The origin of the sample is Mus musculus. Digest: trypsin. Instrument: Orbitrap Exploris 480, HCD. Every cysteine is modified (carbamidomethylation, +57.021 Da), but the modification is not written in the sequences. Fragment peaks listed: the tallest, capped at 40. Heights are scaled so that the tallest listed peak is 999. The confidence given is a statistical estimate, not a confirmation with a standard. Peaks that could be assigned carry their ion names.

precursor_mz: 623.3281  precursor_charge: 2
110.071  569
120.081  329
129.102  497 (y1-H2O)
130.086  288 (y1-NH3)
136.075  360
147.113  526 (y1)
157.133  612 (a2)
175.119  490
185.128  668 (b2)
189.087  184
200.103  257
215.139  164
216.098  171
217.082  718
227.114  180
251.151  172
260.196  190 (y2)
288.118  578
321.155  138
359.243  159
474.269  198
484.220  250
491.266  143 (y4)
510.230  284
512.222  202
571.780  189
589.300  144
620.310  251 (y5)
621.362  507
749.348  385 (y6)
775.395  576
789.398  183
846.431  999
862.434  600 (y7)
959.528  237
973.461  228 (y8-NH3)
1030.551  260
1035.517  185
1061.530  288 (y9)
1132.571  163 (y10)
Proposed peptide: LAAQLEECALK
Confidence in the match: 99%
Calculated mass: 1244.6435 Da
Explained intensity: 36%
Source protein: Proline/serine-rich coiled-coil protein 1 (Psrc1, Q9D0P7)
Location: 84-94
Stretches of unproven order: A3-Q4, C8-A9